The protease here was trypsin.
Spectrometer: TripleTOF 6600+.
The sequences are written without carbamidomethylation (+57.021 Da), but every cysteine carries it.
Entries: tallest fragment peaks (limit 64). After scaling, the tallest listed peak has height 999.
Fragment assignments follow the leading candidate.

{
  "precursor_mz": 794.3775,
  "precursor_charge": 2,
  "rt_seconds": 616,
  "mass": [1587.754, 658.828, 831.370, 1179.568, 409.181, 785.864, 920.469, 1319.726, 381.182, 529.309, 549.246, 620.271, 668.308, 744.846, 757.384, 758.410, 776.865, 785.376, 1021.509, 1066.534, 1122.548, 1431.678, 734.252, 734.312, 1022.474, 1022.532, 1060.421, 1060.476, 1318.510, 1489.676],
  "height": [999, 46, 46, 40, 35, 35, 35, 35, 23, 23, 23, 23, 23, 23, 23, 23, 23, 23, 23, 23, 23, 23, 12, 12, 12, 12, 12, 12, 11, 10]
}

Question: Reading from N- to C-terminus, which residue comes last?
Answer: Arginine [R].

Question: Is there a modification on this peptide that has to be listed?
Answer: No, nothing to report.

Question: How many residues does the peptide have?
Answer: Residues: 16.

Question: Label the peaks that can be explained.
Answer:
y5	529.309
y8	757.384
y9	920.469
y10	1021.509
y11	1122.548
y12	1179.568
y13++	658.828
y14	1431.678
y15++	744.846
b4	409.181
b7	668.308
b8	831.370
b6-H2O	549.246
parent-H2O++	785.376
parent-NH3++	785.864
parent	1587.754

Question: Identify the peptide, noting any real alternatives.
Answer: VGDHGTTYGGNPLGSR
Match confidence: 99%